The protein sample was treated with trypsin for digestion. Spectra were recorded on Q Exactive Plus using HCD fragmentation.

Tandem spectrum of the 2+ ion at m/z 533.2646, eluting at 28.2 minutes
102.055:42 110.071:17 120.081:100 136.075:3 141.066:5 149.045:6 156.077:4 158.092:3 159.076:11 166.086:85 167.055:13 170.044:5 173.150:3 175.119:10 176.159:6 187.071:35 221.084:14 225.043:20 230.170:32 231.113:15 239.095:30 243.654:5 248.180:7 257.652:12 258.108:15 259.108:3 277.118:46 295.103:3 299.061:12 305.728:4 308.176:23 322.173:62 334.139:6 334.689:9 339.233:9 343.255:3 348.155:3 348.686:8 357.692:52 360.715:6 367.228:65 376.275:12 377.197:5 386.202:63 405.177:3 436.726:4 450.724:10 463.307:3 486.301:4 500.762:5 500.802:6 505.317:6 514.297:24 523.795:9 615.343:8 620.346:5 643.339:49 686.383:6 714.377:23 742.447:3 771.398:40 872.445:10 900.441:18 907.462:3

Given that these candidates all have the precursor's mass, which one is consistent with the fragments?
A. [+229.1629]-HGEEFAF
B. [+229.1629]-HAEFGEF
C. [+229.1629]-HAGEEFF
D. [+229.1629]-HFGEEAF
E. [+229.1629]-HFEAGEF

Candidate E. b and y ions with a match: 4 for A, 8 for B, 5 for C, 5 for D and 10 for E.

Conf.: high, 98%
Ion assignments: 120.08 -> Imm-F | 166.09 -> y1 | 367.23 -> b1 | 386.20 -> b5 2+ | 357.69 -> b4 2+ | 643.34 -> b3 | 277.12 -> y2-H2O | 102.06 -> Imm-E | 771.40 -> b5 | 187.07 -> int GE | 230.17 -> cleaved tag | 514.30 -> b2 | 714.38 -> b4 | 900.44 -> b6 | 110.07 -> Imm-H | 258.11 -> int EAG | 159.08 -> int GE-CO | 872.45 -> a6 | 450.72 -> b6 2+ | 339.23 -> a1 | 615.34 -> a3 | 348.69 -> b4-H2O 2+ | 334.14 -> y3-H2O | 686.38 -> a4 | 377.20 -> b5-H2O 2+ | 486.30 -> a2 | 348.16 -> int FEA | 405.18 -> y4-H2O